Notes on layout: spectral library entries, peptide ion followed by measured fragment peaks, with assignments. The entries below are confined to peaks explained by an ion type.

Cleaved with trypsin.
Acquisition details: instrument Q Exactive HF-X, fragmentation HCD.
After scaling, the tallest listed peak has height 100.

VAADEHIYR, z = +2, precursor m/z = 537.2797
102.057 3 imm E
110.073 13 imm H
112.088 5 imm R-NH3
115.088 6 AA-CO internal
136.078 6 imm Y
143.083 6 AA internal
143.120 65 a2
171.115 74 b2
175.121 32 y1
187.073 5 AD internal
239.117 87 EH-CO internal
242.153 8 b3
245.079 3 DE internal
258.111 7 AAD internal
267.113 5 EH internal
294.670 11 y4++
338.186 26 y2
350.187 14 y5-H2O++
357.181 7 b4
359.194 11 y5++
416.707 24 y6++
443.219 8 y7-H2O++
451.272 26 y3
452.224 70 y7++
453.177 5 ADEH internal
478.738 5 y8-H2O++
487.744 100 y8++
588.332 41 y4
623.288 5 b6
699.359 6 y5-H2O
717.377 34 y5
736.366 5 b7
832.406 38 y6
903.443 87 y7
974.479 37 y8
Posterior probability: 0.99

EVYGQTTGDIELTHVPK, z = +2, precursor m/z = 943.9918
101.073 9 imm Q
110.073 4 imm H
129.104 8 y1-H2O
136.077 48 imm Y
147.115 7 y1
186.089 6 GQ internal
201.126 32 a2
211.110 6 b2-H2O
221.095 8 YG internal
226.158 12 y2-H2O
229.121 38 b2
237.138 6 HV internal
244.169 100 y2
287.137 4 GQT internal
338.186 7 THV internal
343.238 21 y3
349.155 38 YGQ internal
374.176 17 b3-H2O
392.186 9 b3
431.200 9 b4-H2O
448.224 7 VYGQ internal
449.210 7 b4
450.205 9 YGQT internal
451.271 4 LTHV internal
480.300 13 y4
549.273 5 a5
559.257 4 b5-H2O
560.245 4 b5-NH3
577.269 9 b5
581.349 15 y5
655.861 6 y12++
660.306 11 b6-H2O
678.317 7 b6
694.434 11 y6
710.881 4 y13-H2O++
711.379 9 y13-NH3++
719.892 6 y13++
739.396 4 y14-H2O++
739.897 6 y14-H2O++ iso1
748.400 21 y14++
761.361 4 b7-H2O
820.932 9 y15-H2O++
821.423 12 y15-NH3++
823.479 14 y7
829.934 45 y15++
934.985 26 p-H2O++
936.562 15 y8
1051.593 10 y9
1108.613 39 y10
1209.664 36 y11
1310.712 45 y12
1421.756 3 y13-NH3
1438.776 4 y13
1478.770 3 y14-NH3
1495.797 16 y14
1526.743 3 b14-H2O
1544.740 6 b14
1625.799 4 b15-H2O
1643.812 12 b15
1658.855 5 y15
Posterior probability: 0.99